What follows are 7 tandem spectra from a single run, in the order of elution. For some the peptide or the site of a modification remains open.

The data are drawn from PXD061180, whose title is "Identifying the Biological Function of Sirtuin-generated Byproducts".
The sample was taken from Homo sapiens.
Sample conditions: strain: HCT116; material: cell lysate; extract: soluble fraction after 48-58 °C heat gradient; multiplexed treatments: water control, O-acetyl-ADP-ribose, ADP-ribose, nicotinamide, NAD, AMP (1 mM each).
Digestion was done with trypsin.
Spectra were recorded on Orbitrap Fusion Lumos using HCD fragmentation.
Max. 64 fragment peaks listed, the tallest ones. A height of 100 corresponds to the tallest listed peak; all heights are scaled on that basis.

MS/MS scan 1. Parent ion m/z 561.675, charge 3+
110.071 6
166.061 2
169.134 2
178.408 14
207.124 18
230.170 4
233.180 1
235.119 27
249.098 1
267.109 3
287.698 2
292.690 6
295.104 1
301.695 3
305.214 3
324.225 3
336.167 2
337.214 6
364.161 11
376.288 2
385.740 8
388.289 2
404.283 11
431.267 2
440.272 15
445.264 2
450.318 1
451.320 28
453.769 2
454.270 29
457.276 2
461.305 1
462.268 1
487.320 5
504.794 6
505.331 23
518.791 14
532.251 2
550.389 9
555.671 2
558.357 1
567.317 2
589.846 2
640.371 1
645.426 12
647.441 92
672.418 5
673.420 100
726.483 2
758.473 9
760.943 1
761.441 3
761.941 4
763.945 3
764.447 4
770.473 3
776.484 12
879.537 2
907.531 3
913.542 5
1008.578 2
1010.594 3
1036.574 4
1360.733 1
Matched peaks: y1 +K(tmtpro) = 451.320, y2 +V = 550.389, y3 +P = 647.441, y3^2 = 324.225, y7^2 = 589.846, b2 +(tmtpro)-LS = 505.331, b6 = 1036.574, b6^2 = 518.791, b7^2 +P = 567.317, b2-H2O = 487.320, a6 = 1008.578, p-H2O^3 = 555.671, internal RLM(ox)D = 532.251, tag ion = 305.214
Assignment: (tmtpro)-LSRLM(ox)DPVK(tmtpro)
Reliability: 30%
Observed mass: 1682.003 Da

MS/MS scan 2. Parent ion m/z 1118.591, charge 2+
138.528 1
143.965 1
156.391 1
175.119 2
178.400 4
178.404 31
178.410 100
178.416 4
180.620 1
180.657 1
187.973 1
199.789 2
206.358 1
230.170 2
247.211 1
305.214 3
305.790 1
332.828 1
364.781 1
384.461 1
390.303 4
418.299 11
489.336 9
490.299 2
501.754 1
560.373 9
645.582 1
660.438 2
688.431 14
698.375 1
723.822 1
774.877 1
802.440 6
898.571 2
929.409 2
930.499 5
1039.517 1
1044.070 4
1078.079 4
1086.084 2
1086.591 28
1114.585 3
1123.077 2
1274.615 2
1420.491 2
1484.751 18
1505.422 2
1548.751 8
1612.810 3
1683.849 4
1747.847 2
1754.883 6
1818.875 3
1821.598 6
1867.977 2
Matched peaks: y1 +R = 175.119, y8 = 802.440, y9 +Q = 930.499, y14 = 1548.751, y14^2 = 774.877, y16 +AQ = 1747.847, y17 +A = 1818.875, b1 +(tmtpro)-L = 418.299, b2 +A = 489.336, b3 +A = 560.373, b4 +Q = 688.431, b6 +PL = 898.571, y11-CH4SO = 1114.585, y12-CH4SO = 1274.615, y14-CH4SO = 1484.751, y15-CH4SO = 1612.810, y16-CH4SO = 1683.849, y17-CH4SO = 1754.883, a1 = 390.303, a4 = 660.438, p-CH4SO^2 = 1086.591, tag ion = 305.214
Assignment: (tmtpro)-LAAQPLC(cam)M(ox)TQPTASGTLR
Reliability: 90%
Modifications: a TMTpro tag on the N-terminus, carbamidomethylation on C7 and oxidation on M8
Bonds covered: 8 of 17
Observed mass: 2235.167 Da
Stretches of unproven order: P5-L6, C7-T9, P11-L17

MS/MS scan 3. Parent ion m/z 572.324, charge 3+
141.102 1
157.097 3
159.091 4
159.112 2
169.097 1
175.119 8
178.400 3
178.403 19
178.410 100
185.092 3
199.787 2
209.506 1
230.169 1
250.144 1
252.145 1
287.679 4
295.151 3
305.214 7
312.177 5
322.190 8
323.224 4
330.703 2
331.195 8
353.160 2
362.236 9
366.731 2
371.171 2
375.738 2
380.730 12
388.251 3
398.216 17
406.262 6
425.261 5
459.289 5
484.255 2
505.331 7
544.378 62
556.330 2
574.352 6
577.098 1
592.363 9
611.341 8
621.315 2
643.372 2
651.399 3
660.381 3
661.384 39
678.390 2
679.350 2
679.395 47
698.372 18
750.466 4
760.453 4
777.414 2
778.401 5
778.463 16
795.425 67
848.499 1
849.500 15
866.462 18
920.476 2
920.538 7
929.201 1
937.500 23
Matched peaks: no assignments
Assignment: unassigned
Observed mass: 1713.950 Da

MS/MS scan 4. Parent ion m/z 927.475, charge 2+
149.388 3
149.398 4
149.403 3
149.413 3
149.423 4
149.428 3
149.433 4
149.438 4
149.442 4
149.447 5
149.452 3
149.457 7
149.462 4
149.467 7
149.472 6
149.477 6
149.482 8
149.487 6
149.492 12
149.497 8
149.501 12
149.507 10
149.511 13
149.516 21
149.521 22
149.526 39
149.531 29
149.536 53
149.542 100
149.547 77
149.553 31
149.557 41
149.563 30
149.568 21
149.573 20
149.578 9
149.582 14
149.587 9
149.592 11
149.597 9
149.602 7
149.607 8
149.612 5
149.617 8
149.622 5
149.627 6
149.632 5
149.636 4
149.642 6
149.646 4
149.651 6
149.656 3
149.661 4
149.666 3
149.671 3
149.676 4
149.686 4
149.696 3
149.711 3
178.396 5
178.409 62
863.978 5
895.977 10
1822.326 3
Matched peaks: no assignments
Assignment: no confident match
Observed mass: 1852.935 Da

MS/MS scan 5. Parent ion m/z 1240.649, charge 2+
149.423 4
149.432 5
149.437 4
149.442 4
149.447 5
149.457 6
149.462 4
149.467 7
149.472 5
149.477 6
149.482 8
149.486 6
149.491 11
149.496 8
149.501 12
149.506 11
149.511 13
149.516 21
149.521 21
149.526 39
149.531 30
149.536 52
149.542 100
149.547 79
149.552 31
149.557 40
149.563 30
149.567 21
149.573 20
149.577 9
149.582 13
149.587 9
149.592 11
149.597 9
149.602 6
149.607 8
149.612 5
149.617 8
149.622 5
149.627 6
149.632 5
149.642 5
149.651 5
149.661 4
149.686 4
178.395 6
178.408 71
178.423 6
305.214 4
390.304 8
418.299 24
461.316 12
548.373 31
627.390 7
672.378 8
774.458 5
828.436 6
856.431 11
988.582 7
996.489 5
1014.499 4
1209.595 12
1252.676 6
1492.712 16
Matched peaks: y5 = 672.378, y11 = 1209.595, y14 +PGE = 1492.712, b1 +(tmtpro)-L = 418.299, b6 = 988.582, a1 = 390.304, tag ion = 305.214
Assignment: (tmtpro)-LPLC(cam)SLPGEPGNGPDQQLQR
Reliability: 60%
Observed mass: 2479.283 Da

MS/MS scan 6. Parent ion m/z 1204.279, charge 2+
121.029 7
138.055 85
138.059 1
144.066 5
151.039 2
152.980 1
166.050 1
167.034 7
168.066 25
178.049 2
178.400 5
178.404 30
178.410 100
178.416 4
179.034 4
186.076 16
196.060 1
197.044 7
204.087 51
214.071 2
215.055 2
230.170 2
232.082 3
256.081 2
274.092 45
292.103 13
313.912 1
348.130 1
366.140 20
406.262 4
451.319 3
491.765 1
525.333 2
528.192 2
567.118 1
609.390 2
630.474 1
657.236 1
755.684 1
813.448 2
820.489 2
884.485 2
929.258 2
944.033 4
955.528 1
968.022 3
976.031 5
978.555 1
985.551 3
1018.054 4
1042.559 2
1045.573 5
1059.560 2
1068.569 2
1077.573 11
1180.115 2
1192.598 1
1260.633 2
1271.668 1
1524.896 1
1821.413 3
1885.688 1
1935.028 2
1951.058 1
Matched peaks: no assignments
Assignment: not identified
Observed mass: 2406.543 Da

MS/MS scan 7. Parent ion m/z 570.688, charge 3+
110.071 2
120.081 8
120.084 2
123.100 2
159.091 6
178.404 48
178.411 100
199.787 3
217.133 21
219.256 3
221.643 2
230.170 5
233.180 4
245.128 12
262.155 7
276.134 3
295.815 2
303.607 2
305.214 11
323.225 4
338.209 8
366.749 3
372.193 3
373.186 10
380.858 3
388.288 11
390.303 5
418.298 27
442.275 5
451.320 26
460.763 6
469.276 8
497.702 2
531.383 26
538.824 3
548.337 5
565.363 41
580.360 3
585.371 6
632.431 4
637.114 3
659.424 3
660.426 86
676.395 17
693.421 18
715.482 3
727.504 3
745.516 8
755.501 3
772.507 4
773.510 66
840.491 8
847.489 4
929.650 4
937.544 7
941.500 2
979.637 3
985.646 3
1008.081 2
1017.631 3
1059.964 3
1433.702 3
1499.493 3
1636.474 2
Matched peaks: y1 +K(tmtpro) = 451.320, y2 +N = 565.363, y3 +Q = 693.421, y4 +F = 840.491, y5 +P = 937.544, y5^2 = 469.276, b1 +(tmtpro)-I = 418.298, b2 +I = 531.383, b3 +E = 660.426, b4 +L = 773.510, b6 +PF = 1017.631, y2-NH3 = 548.337, y3-NH3 = 676.395, y5-NH3^2 = 460.763, b4-H2O = 755.501, a1 = 390.303, a3 = 632.431, a4 = 745.516, internal PF-CO = 217.133, internal PF = 245.128, internal FQ = 276.134, internal PFQ = 373.186, immonium F = 120.081, tag ion = 305.214
Assignment: (tmtpro)-IIELPFQNK(tmtpro)
Reliability: 99%
Modifications: a TMTpro tag on the N-terminus and a TMTpro tag on K9
Bonds covered: 8 of 8
Observed mass: 1709.042 Da
Stretches of unproven order: none